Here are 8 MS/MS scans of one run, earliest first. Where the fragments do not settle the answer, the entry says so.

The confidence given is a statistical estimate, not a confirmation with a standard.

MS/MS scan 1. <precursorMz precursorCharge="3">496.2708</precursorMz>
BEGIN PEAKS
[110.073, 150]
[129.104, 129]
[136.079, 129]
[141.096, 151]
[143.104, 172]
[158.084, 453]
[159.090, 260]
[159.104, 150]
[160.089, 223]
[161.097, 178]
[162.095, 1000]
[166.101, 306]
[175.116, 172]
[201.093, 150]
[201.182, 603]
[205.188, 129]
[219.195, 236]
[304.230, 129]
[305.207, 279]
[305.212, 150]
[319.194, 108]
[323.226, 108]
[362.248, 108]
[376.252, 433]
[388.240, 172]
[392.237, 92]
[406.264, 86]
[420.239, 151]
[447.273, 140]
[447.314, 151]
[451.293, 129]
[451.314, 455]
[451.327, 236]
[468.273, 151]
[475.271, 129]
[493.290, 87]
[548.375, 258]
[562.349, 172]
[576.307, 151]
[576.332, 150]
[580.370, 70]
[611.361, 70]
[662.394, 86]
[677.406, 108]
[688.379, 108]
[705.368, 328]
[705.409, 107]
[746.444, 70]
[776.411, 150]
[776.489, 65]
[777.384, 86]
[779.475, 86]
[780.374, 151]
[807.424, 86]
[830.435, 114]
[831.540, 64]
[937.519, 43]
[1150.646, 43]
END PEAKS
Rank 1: (+304.21)-AAEEAMEK(+304.21) - 0.95
Modified residues: an iTRAQ 8-plex tag on the N-terminus and an iTRAQ 8-plex tag on K8 | Calculated monoisotopic mass: 1485.7959 Da | Precursor mass error: -3.5 ppm | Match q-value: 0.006
Assignments:
BEGIN PEAKS
[110.073, 150] [n/a]
[129.104, 129] [n/a]
[136.079, 129] [n/a]
[141.096, 151] [n/a]
[143.104, 172] [n/a]
[158.084, 453] [n/a]
[159.090, 260] [n/a]
[159.104, 150] [n/a]
[160.089, 223] [n/a]
[161.097, 178] [n/a]
[162.095, 1000] [n/a]
[166.101, 306] [n/a]
[175.116, 172] [n/a]
[201.093, 150] [n/a]
[201.182, 603] [n/a]
[205.188, 129] [n/a]
[219.195, 236] [n/a]
[304.230, 129] [n/a]
[305.207, 279] [n/a]
[305.212, 150] [tag ion]
[319.194, 108] [n/a]
[323.226, 108] [n/a]
[362.248, 108] [n/a]
[376.252, 433] [b1]
[388.240, 172] [n/a]
[392.237, 92] [n/a]
[406.264, 86] [n/a]
[420.239, 151] [n/a]
[447.273, 140] [b2]
[447.314, 151] [n/a]
[451.293, 129] [n/a]
[451.314, 455] [y1]
[451.327, 236] [n/a]
[468.273, 151] [n/a]
[475.271, 129] [n/a]
[493.290, 87] [n/a]
[548.375, 258] [n/a]
[562.349, 172] [y2-18]
[576.307, 151] [n/a]
[576.332, 150] [b3]
[580.370, 70] [y2]
[611.361, 70] [n/a]
[662.394, 86] [n/a]
[677.406, 108] [n/a]
[688.379, 108] [n/a]
[705.368, 328] [b4]
[705.409, 107] [n/a]
[746.444, 70] [n/a]
[776.411, 150] [b5]
[776.489, 65] [n/a]
[777.384, 86] [n/a]
[779.475, 86] [n/a]
[780.374, 151] [n/a]
[807.424, 86] [n/a]
[830.435, 114] [n/a]
[831.540, 64] [n/a]
[937.519, 43] [n/a]
[1150.646, 43] [n/a]
END PEAKS

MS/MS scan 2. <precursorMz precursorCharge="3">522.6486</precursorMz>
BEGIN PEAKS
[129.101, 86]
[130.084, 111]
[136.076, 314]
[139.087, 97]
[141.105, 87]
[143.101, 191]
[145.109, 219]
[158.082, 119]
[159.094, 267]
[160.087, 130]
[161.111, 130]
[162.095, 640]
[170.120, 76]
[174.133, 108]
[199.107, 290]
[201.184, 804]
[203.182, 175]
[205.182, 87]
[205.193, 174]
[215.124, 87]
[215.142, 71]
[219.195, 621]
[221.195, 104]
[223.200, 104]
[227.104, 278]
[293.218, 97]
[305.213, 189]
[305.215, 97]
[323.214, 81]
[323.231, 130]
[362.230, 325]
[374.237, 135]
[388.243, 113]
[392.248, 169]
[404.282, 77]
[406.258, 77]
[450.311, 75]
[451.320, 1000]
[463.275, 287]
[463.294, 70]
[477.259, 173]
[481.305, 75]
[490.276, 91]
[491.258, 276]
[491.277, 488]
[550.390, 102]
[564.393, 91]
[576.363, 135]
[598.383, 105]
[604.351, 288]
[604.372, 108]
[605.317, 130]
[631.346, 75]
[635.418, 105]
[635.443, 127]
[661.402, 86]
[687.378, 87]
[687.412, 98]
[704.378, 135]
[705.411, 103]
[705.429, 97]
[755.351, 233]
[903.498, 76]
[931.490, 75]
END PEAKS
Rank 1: (+304.21)-GEITPEIAK(+304.21) - 0.90
Modified residues: an iTRAQ 8-plex tag on the N-terminus and an iTRAQ 8-plex tag on K9 | Calculated monoisotopic mass: 1564.9286 Da | Precursor mass error: -2.9 ppm | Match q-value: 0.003
Assignments:
BEGIN PEAKS
[129.101, 86] [n/a]
[130.084, 111] [n/a]
[136.076, 314] [n/a]
[139.087, 97] [n/a]
[141.105, 87] [n/a]
[143.101, 191] [n/a]
[145.109, 219] [n/a]
[158.082, 119] [n/a]
[159.094, 267] [n/a]
[160.087, 130] [n/a]
[161.111, 130] [n/a]
[162.095, 640] [n/a]
[170.120, 76] [n/a]
[174.133, 108] [n/a]
[199.107, 290] [n/a]
[201.184, 804] [n/a]
[203.182, 175] [n/a]
[205.182, 87] [n/a]
[205.193, 174] [n/a]
[215.124, 87] [n/a]
[215.142, 71] [n/a]
[219.195, 621] [n/a]
[221.195, 104] [n/a]
[223.200, 104] [n/a]
[227.104, 278] [n/a]
[293.218, 97] [n/a]
[305.213, 189] [tag ion]
[305.215, 97] [n/a]
[323.214, 81] [n/a]
[323.231, 130] [n/a]
[362.230, 325] [b1]
[374.237, 135] [y4-17(2+)]
[388.243, 113] [n/a]
[392.248, 169] [n/a]
[404.282, 77] [n/a]
[406.258, 77] [n/a]
[450.311, 75] [n/a]
[451.320, 1000] [y1]
[463.275, 287] [a2]
[463.294, 70] [n/a]
[477.259, 173] [n/a]
[481.305, 75] [n/a]
[490.276, 91] [n/a]
[491.258, 276] [n/a]
[491.277, 488] [b2]
[550.390, 102] [n/a]
[564.393, 91] [n/a]
[576.363, 135] [a3]
[598.383, 105] [n/a]
[604.351, 288] [b3]
[604.372, 108] [n/a]
[605.317, 130] [n/a]
[631.346, 75] [n/a]
[635.418, 105] [n/a]
[635.443, 127] [y3]
[661.402, 86] [n/a]
[687.378, 87] [n/a]
[687.412, 98] [b4-18]
[704.378, 135] [n/a]
[705.411, 103] [b4]
[705.429, 97] [n/a]
[755.351, 233] [n/a]
[903.498, 76] [a6]
[931.490, 75] [b6]
END PEAKS

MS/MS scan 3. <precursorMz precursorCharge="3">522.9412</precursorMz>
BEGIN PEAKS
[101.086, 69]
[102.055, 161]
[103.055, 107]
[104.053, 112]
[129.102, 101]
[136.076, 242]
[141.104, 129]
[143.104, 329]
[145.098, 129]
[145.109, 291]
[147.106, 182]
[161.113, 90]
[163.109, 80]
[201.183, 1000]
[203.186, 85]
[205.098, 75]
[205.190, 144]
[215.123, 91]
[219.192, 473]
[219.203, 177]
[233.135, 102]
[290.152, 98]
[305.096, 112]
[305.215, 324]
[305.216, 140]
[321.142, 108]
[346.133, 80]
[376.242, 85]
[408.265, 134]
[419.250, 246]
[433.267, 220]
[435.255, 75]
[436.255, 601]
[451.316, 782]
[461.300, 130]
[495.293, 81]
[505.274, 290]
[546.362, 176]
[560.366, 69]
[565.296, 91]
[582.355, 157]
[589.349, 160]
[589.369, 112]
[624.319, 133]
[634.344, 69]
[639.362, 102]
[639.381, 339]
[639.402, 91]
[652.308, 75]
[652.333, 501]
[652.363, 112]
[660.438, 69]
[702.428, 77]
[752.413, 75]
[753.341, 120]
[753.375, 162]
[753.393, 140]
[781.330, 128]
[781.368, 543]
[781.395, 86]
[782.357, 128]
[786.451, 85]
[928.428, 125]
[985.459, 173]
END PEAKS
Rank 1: not identified

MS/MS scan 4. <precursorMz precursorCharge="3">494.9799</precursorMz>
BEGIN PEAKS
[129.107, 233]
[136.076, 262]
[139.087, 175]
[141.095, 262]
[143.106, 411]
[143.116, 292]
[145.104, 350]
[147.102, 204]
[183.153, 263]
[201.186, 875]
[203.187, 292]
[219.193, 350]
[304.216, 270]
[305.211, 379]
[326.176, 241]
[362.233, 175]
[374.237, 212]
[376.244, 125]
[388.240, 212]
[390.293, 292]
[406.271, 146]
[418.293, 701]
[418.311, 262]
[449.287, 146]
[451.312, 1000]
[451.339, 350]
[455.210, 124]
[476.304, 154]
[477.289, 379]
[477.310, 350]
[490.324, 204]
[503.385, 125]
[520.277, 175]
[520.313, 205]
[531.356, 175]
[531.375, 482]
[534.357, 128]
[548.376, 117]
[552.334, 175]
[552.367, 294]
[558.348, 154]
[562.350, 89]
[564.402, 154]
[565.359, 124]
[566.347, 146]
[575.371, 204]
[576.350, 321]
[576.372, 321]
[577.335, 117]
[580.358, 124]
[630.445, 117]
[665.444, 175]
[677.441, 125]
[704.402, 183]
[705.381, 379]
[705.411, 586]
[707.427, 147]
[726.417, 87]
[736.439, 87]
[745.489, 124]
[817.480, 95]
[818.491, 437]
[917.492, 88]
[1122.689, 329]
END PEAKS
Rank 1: (+304.21)-TAVELLTK(+304.21) - 0.70; (+304.21)-GITELITK(+304.21) - 0.25
Assignments, assuming the first:
BEGIN PEAKS
[129.107, 233] [n/a]
[136.076, 262] [n/a]
[139.087, 175] [n/a]
[141.095, 262] [n/a]
[143.106, 411] [n/a]
[143.116, 292] [n/a]
[145.104, 350] [n/a]
[147.102, 204] [n/a]
[183.153, 263] [n/a]
[201.186, 875] [n/a]
[203.187, 292] [n/a]
[219.193, 350] [n/a]
[304.216, 270] [n/a]
[305.211, 379] [tag ion]
[326.176, 241] [n/a]
[362.233, 175] [n/a]
[374.237, 212] [n/a]
[376.244, 125] [n/a]
[388.240, 212] [n/a]
[390.293, 292] [n/a]
[406.271, 146] [b1]
[418.293, 701] [n/a]
[418.311, 262] [n/a]
[449.287, 146] [a2]
[451.312, 1000] [y1]
[451.339, 350] [n/a]
[455.210, 124] [n/a]
[476.304, 154] [n/a]
[477.289, 379] [b2]
[477.310, 350] [n/a]
[490.324, 204] [n/a]
[503.385, 125] [n/a]
[520.277, 175] [n/a]
[520.313, 205] [n/a]
[531.356, 175] [n/a]
[531.375, 482] [n/a]
[534.357, 128] [y2-18]
[548.376, 117] [a3]
[552.334, 175] [n/a]
[552.367, 294] [y2]
[558.348, 154] [b3-18]
[562.350, 89] [n/a]
[564.402, 154] [n/a]
[565.359, 124] [n/a]
[566.347, 146] [n/a]
[575.371, 204] [n/a]
[576.350, 321] [n/a]
[576.372, 321] [b3]
[577.335, 117] [n/a]
[580.358, 124] [n/a]
[630.445, 117] [n/a]
[665.444, 175] [y3]
[677.441, 125] [n/a]
[704.402, 183] [n/a]
[705.381, 379] [n/a]
[705.411, 586] [b4]
[707.427, 147] [n/a]
[726.417, 87] [n/a]
[736.439, 87] [n/a]
[745.489, 124] [n/a]
[817.480, 95] [n/a]
[818.491, 437] [b5]
[917.492, 88] [n/a]
[1122.689, 329] [n/a]
END PEAKS

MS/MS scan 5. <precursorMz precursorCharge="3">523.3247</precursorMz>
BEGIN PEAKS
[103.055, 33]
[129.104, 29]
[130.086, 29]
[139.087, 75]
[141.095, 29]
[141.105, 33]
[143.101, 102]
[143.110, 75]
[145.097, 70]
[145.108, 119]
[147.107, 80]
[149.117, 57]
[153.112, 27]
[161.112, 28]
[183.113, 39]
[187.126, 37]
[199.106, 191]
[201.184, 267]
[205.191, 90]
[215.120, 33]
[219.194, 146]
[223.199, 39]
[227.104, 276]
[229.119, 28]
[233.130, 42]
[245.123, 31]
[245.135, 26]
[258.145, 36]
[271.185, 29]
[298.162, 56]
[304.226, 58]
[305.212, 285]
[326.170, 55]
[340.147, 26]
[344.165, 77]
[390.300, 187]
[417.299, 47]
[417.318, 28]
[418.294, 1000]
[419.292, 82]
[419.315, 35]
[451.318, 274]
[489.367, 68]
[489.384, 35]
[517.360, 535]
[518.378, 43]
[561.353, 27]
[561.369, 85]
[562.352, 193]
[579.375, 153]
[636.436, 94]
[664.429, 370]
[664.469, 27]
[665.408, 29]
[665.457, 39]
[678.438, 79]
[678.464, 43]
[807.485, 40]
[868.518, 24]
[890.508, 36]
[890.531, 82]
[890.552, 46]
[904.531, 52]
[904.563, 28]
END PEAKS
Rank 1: (+304.21)-IEEITARK(+304.21) - 0.40
Assignments:
BEGIN PEAKS
[103.055, 33] [n/a]
[129.104, 29] [n/a]
[130.086, 29] [n/a]
[139.087, 75] [n/a]
[141.095, 29] [n/a]
[141.105, 33] [n/a]
[143.101, 102] [n/a]
[143.110, 75] [n/a]
[145.097, 70] [n/a]
[145.108, 119] [n/a]
[147.107, 80] [n/a]
[149.117, 57] [n/a]
[153.112, 27] [n/a]
[161.112, 28] [n/a]
[183.113, 39] [n/a]
[187.126, 37] [n/a]
[199.106, 191] [n/a]
[201.184, 267] [n/a]
[205.191, 90] [n/a]
[215.120, 33] [n/a]
[219.194, 146] [n/a]
[223.199, 39] [n/a]
[227.104, 276] [n/a]
[229.119, 28] [n/a]
[233.130, 42] [n/a]
[245.123, 31] [n/a]
[245.135, 26] [n/a]
[258.145, 36] [n/a]
[271.185, 29] [n/a]
[298.162, 56] [n/a]
[304.226, 58] [n/a]
[305.212, 285] [tag ion]
[326.170, 55] [n/a]
[340.147, 26] [n/a]
[344.165, 77] [n/a]
[390.300, 187] [a1]
[417.299, 47] [n/a]
[417.318, 28] [n/a]
[418.294, 1000] [b1]
[419.292, 82] [b1 13C]
[419.315, 35] [n/a]
[451.318, 274] [y1]
[489.367, 68] [n/a]
[489.384, 35] [n/a]
[517.360, 535] [n/a]
[518.378, 43] [n/a]
[561.353, 27] [n/a]
[561.369, 85] [n/a]
[562.352, 193] [n/a]
[579.375, 153] [n/a]
[636.436, 94] [n/a]
[664.429, 370] [n/a]
[664.469, 27] [n/a]
[665.408, 29] [n/a]
[665.457, 39] [n/a]
[678.438, 79] [n/a]
[678.464, 43] [y3]
[807.485, 40] [n/a]
[868.518, 24] [n/a]
[890.508, 36] [b5]
[890.531, 82] [n/a]
[890.552, 46] [n/a]
[904.531, 52] [n/a]
[904.563, 28] [n/a]
END PEAKS

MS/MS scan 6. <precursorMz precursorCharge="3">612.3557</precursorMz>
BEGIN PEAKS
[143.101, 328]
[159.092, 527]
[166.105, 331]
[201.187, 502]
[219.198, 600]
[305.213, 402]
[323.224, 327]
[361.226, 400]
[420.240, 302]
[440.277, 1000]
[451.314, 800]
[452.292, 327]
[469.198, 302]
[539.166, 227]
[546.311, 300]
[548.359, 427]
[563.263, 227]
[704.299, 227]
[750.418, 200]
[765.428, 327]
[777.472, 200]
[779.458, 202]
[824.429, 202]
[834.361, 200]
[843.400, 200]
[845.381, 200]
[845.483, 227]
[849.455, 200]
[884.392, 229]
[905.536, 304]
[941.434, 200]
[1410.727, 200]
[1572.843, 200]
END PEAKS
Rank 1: no peptide assigned

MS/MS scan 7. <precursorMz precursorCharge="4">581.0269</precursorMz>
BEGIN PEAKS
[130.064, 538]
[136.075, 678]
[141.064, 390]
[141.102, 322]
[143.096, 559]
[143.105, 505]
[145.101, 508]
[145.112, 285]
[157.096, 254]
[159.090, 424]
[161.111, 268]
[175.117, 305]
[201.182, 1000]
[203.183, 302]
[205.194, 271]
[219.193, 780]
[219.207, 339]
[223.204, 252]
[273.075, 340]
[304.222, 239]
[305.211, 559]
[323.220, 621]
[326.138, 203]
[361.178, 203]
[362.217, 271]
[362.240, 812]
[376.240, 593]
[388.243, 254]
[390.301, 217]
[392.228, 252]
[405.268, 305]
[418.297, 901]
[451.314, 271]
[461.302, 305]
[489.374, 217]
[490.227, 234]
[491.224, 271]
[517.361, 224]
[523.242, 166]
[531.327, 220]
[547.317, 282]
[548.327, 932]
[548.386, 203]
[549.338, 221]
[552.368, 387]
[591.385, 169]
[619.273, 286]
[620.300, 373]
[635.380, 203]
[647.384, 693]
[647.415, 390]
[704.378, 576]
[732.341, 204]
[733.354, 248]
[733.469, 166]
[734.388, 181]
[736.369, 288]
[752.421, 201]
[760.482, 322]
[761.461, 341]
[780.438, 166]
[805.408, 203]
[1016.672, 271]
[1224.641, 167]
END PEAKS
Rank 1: not identified

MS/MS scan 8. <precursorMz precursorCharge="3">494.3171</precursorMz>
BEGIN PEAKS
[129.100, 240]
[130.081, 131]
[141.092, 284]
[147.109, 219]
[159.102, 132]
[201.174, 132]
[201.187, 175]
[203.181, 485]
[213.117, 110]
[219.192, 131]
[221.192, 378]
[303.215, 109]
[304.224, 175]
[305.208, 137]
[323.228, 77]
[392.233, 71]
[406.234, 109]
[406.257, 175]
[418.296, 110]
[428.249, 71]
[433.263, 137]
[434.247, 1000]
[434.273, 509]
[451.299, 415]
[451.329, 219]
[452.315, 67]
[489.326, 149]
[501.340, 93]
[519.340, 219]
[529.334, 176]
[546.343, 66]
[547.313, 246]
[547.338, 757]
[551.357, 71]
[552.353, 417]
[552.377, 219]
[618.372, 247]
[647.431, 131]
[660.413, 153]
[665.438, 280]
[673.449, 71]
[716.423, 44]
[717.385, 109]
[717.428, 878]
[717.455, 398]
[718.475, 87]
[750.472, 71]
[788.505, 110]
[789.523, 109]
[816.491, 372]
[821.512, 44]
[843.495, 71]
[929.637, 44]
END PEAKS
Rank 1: (+304.21)-ELLGVLTK(+304.21) - 0.90
Modified residues: an iTRAQ 8-plex tag on the N-terminus and an iTRAQ 8-plex tag on K8 | Calculated monoisotopic mass: 1479.9486 Da | Precursor mass error: -12.9 ppm | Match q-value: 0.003
Assignments:
BEGIN PEAKS
[129.100, 240] [n/a]
[130.081, 131] [n/a]
[141.092, 284] [n/a]
[147.109, 219] [n/a]
[159.102, 132] [n/a]
[201.174, 132] [n/a]
[201.187, 175] [n/a]
[203.181, 485] [n/a]
[213.117, 110] [n/a]
[219.192, 131] [n/a]
[221.192, 378] [n/a]
[303.215, 109] [n/a]
[304.224, 175] [n/a]
[305.208, 137] [tag ion]
[323.228, 77] [n/a]
[392.233, 71] [n/a]
[406.234, 109] [n/a]
[406.257, 175] [a1]
[418.296, 110] [n/a]
[428.249, 71] [n/a]
[433.263, 137] [n/a]
[434.247, 1000] [b1]
[434.273, 509] [y1-17]
[451.299, 415] [n/a]
[451.329, 219] [y1]
[452.315, 67] [n/a]
[489.326, 149] [n/a]
[501.340, 93] [n/a]
[519.340, 219] [a2]
[529.334, 176] [b2-18]
[546.343, 66] [n/a]
[547.313, 246] [n/a]
[547.338, 757] [b2]
[551.357, 71] [n/a]
[552.353, 417] [n/a]
[552.377, 219] [y2]
[618.372, 247] [n/a]
[647.431, 131] [y3-18]
[660.413, 153] [b3]
[665.438, 280] [y3]
[673.449, 71] [n/a]
[716.423, 44] [n/a]
[717.385, 109] [n/a]
[717.428, 878] [n/a]
[717.455, 398] [b4]
[718.475, 87] [n/a]
[750.472, 71] [n/a]
[788.505, 110] [a5]
[789.523, 109] [n/a]
[816.491, 372] [b5]
[821.512, 44] [y5]
[843.495, 71] [n/a]
[929.637, 44] [n/a]
END PEAKS

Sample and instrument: The sample analysed here came from Thermococcus eurythermalis. The proteome of the piezophilic hyperthermophilic archaeon Thermococcus eurythermalis A501 was profiled to study cross-stress adaptation. This dataset covers pH adaptation: cells grown at low pH (pH 4) or high pH (pH 9), compared with optimal conditions (85°C, pH 7, 2.3% NaCl), with four replicate cultures per condition quantified by 8-plex iTRAQ. Cells lysed in urea/thiourea/CHAPS buffer, reduced, alkylated and acetone-precipitated; trypsin digest; 8-plex iTRAQ labelling; SCX fractionation into 20 fractions; nano-LC C18 reversed-phase, TripleTOF 5600, IDA positive mode. The sample: strain: A501; material: cells; medium: Thermococcales rich medium; time: mid-exponential phase; mixed conditions: pH 4, pH 7 (control), pH 9; genome: CP008887-CP008888. The proteins were cleaved with trypsin. Spectrometer: TripleTOF 5600.